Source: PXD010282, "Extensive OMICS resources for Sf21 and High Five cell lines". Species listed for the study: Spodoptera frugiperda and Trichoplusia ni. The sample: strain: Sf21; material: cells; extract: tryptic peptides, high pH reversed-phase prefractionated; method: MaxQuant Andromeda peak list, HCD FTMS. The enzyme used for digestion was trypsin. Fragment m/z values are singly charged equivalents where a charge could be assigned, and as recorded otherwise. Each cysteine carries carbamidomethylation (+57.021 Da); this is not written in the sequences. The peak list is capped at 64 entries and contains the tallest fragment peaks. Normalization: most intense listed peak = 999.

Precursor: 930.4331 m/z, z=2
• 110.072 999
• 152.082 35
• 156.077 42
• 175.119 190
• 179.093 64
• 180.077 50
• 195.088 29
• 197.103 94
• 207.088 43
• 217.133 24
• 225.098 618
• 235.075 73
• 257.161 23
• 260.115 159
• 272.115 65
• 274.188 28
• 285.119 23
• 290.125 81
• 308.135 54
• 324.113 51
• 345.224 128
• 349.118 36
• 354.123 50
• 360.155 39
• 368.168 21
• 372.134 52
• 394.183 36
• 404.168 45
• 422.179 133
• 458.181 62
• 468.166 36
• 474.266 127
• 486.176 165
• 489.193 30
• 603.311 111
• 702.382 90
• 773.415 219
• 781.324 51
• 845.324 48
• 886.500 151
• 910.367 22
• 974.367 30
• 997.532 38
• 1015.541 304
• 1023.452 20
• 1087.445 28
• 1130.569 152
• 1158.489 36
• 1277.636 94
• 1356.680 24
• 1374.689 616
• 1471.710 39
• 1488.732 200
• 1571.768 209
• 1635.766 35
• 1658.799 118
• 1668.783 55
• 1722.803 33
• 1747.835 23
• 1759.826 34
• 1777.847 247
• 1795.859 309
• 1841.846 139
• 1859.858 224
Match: HSM[Oxidation]NPFDEIAVEEAVR, 99%
Molecular formula: C79H122N22O28S; Calculated monoisotopic mass: 1858.8520 Da; Precursor mass error: -0.2 ppm; Explained intensity: 79%; Cleavages seen: 15 of 15; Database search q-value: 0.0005; Order not fixed by the main ion series: none
Interpreted peaks:
- 175.119: y1
- 274.188: y2
- 345.224: y3
- 474.266: y4
- 603.311: y5
- 702.382: y6
- 773.415: y7
- 886.500: y8
- 1015.541: y9
- 1130.569: y10
- 1277.636: y11
- 1374.689: y12
- 1488.732: y13
- 1635.766: y14
- 1722.803: y15
- 225.098: b2
- 372.134: b3
- 486.176: b4
- 845.324: b7
- 974.367: b8
- 1087.445: b9
- 1158.489: b10
- 257.161: y2-NH3
- 997.532: y9-H2O
- 1356.680: y12-H2O
- 1471.710: y13-NH3
- 1571.768: y14-CH4SO
- 1658.799: y15-CH4SO
- 207.088: b2-H2O
- 308.135: b3-CH4SO
- 354.123: b3-H2O
- 422.179: b4-CH4SO
- 468.166: b4-H2O
- 781.324: b7-CH4SO
- 910.367: b8-CH4SO
- 1023.452: b9-CH4SO
- 197.103: a2
- 458.181: a4
- 1859.858: p
- 235.075: int SM[Oxidation]
- 349.118: int SM[Oxidation]N
- 360.155: int PFD
- 110.072: imm. H